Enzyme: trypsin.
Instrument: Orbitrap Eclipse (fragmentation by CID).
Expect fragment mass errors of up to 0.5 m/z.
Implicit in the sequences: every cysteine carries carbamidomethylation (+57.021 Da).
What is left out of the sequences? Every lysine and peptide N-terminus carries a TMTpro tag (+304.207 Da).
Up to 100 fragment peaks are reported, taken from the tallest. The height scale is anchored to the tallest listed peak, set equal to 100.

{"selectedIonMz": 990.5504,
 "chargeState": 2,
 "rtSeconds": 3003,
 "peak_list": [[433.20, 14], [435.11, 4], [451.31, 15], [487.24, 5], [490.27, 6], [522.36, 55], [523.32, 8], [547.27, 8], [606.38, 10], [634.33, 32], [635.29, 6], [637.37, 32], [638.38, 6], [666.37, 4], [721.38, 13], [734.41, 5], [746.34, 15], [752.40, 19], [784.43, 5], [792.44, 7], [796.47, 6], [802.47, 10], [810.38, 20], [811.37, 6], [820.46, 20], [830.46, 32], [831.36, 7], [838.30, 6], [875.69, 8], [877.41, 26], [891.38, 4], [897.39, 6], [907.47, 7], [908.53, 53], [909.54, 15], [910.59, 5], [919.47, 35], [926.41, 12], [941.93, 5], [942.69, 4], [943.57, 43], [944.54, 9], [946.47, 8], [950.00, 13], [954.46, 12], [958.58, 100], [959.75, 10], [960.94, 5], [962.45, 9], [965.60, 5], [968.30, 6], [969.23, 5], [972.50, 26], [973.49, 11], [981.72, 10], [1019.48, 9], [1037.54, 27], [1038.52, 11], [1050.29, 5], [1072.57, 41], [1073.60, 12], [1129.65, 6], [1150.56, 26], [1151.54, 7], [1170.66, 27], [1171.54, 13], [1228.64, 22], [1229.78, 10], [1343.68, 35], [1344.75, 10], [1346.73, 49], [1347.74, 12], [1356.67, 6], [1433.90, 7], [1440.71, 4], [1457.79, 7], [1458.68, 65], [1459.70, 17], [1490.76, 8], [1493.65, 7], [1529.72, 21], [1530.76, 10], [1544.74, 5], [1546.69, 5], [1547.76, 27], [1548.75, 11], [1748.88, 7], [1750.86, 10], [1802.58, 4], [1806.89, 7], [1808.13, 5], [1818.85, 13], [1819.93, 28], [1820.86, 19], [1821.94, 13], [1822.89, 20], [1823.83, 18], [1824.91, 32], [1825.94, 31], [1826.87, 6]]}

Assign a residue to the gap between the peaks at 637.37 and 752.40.
The residue matching the gap of 115.03 is aspartate (D), residue mass 115.03.

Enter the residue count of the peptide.
14 residues.

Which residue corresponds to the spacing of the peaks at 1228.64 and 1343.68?
Peak-to-peak difference 115.04; matches aspartate (D), residue mass 115.03.

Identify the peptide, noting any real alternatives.
1. QGGSPVIEGVDDAK | 0.99

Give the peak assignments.
433.20 -> b1 | 451.31 -> y1 | 490.27 -> b2 | 522.36 -> y2 | 523.32 -> y2 iso1 | 547.27 -> b3 | 606.38 -> a4 | 634.33 -> b4 | 635.29 -> b4 iso1 | 637.37 -> y3 | 638.38 -> y3 iso1 | 734.41 -> y4-H2O | 752.40 -> y4 | 802.47 -> a6 | 830.46 -> b6 | 831.36 -> b6 iso1 | 891.38 -> y6-NH3 | 908.53 -> y6 | 909.54 -> y6 iso1 | 926.41 -> b7-NH3 | 943.57 -> b7 | 944.54 -> b7 iso1 | 981.72 -> precursor-H2O++ | 1019.48 -> y7-H2O | 1037.54 -> y7 | 1038.52 -> y7 iso1 | 1072.57 -> b8 | 1073.60 -> b8 iso1 | 1129.65 -> b9 | 1150.56 -> y8 | 1151.54 -> y8 iso1 | 1228.64 -> b10 | 1229.78 -> b10 iso1 | 1343.68 -> b11 | 1344.75 -> b11 iso1 | 1346.73 -> y10 | 1347.74 -> y10 iso1 | 1433.90 -> y11 | 1440.71 -> b12-H2O | 1458.68 -> b12 | 1459.70 -> b12 iso1 | 1490.76 -> y12 | 1529.72 -> b13 | 1547.76 -> y13 | 1548.75 -> y13 iso1

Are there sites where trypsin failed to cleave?
No missed sites.

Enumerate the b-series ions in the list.
b1, b2, b3, b4, b6, b7, b8, b9, b10, b11, b12 and b13.

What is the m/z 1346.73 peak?
At m/z 1346.73: y10, corresponding to the last 10 residues (PVIEGVDDAK), charge 1+.